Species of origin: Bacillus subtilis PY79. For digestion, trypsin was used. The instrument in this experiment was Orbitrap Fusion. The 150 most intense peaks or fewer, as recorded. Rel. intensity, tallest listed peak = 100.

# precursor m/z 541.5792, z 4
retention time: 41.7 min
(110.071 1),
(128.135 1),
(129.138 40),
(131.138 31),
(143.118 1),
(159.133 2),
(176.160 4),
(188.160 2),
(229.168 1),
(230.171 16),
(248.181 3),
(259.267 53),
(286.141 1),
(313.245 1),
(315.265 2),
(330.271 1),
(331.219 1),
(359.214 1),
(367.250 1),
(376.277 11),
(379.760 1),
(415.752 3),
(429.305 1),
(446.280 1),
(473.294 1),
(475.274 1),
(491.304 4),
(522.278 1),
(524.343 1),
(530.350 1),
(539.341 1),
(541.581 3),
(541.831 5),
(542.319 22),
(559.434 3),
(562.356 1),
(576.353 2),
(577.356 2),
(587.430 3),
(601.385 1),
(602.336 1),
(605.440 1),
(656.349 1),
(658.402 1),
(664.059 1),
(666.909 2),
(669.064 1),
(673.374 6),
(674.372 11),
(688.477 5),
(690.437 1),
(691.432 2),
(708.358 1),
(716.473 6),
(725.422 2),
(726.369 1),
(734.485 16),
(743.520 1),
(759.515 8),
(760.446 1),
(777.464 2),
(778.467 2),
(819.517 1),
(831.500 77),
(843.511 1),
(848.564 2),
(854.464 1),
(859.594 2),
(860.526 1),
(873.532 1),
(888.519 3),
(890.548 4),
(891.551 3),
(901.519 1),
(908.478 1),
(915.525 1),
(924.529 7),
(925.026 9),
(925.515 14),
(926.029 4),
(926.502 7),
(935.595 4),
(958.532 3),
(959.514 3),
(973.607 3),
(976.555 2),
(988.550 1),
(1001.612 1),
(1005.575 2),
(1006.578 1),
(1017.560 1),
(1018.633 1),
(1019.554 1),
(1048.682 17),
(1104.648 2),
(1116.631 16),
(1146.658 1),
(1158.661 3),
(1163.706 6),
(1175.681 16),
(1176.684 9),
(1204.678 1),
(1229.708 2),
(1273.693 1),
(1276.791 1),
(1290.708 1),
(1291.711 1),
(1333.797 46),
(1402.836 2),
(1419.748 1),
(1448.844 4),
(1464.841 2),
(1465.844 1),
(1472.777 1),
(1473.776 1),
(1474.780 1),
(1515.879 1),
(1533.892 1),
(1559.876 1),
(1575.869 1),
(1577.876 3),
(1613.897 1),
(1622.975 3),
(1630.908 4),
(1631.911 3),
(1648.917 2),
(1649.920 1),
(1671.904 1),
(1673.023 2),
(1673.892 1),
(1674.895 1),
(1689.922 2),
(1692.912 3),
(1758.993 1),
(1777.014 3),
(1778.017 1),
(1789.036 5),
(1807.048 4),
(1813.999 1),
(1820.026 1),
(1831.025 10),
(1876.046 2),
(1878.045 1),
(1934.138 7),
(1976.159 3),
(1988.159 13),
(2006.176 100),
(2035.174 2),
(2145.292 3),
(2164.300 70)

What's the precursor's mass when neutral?
Multiplying (m/z − 1.00728) by 4 gives a neutral mass of 2162.288 Da.

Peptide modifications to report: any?
Affirmative: a TMT 6/10/11-plex tag on the N-terminus, a TMT 6/10/11-plex tag on K1, a TMT 6/10/11-plex tag on K9 and a TMT 6/10/11-plex tag on K11.

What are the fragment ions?
ion	m/z
reporter	129.138
reporter	131.138
y5	1048.682
tag ion	230.171
y1	376.277
b2	716.473
y6	1163.706
a2	688.477
y4	935.595
y2	491.304
a1	559.434
b1	587.430
y3	848.564
b9	1673.023
reporter	128.135
y7	1276.791
y10-NH3	1559.876
y8-H2O++	658.402
y2-H2O	473.294

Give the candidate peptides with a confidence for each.
(+229.16)-K(+229.16)ENGIDLSK(+229.16)DK(+229.16) - 0.90

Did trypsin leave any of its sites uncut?
No cut occurred after K1 and K9, so the count is 2.